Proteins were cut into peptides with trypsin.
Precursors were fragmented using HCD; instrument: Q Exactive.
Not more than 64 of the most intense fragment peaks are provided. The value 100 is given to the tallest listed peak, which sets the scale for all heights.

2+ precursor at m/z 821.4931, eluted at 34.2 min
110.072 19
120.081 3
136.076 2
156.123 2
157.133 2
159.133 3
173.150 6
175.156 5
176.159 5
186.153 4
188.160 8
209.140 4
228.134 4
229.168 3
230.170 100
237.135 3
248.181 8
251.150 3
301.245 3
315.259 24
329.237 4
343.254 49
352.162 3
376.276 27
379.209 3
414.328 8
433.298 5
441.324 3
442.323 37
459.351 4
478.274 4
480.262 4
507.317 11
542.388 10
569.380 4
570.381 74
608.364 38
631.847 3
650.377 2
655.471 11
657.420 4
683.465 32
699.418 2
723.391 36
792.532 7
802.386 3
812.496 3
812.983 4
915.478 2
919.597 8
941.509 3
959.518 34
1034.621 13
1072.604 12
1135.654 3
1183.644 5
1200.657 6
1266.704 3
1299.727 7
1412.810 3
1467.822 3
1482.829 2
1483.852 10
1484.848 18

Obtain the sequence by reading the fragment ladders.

Precursor record: m/z 821.4931 | charge 2+ | neutral mass 1640.972 Da.

The y ions, taken from the C-terminus, build up from water plus a proton (19.018):
y1 376.276: +357.258 = K(+229.16)
y2 507.317: +131.041 = M
y3 608.364: +101.047 = T
y4 723.391: +115.027 = D
y6 959.518: +236.127 = a gap that fits H + V (order open)
y7 1072.604: +113.086 = L/I
y8 1200.657: +128.053 = Q
y9 1299.727: +99.070 = V
MH+ - last y ion: 342.25 = L/I with the terminal +229.16

b ions in order from the N-terminus, measured from a proton (1.007):
b1 343.254: +342.247 = L/I with the terminal +229.16
b2 442.323: +99.069 = V
b3 570.381: +128.058 = Q
b4 683.465: +113.084 = L/I
b6 919.597: +236.132 = a gap that fits H + V (order open)
b7 1034.621: +115.024 = D
b9 1266.704: +232.083 = a gap that fits M + T (order open)
From the final b ion to the whole peptide (MH+ minus water): 357.26 = K(+229.16)

That gives (+229.16)-LVQL<236.132>DTMK(+229.16); these steps do not settle the rest. Leu and Ile weigh the same, so both are written L.

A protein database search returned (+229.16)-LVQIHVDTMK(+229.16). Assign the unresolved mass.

236.132: HV, 236.127 by calculation
Whole peptide: calculated 1640.969 Da, measured 1640.972.

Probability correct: 99%
Peak identities: {"110.072": "H immonium", "209.140": "int(HV-CO)", "228.134": "int(VQ)", "230.170": "intact tag", "237.135": "int(HV)", "251.150": "int(IH)", "315.259": "a_1", "343.254": "b_1", "352.162": "int(HVD)", "376.276": "y_1", "379.209": "int(QIH)", "414.328": "a_2", "442.323": "b_2", "478.274": "int(VQIH)", "480.262": "y_6(2+)", "507.317": "y_2", "542.388": "a_3", "570.381": "b_3", "608.364": "y_3", "655.471": "a_4", "683.465": "b_4", "723.391": "y_4", "812.983": "precursor-NH3(2+)", "919.597": "b_6", "941.509": "y_6-H2O", "959.518": "y_6", "1034.621": "b_7", "1072.604": "y_7", "1183.644": "y_8-NH3", "1200.657": "y_8", "1266.704": "b_9", "1299.727": "y_9"}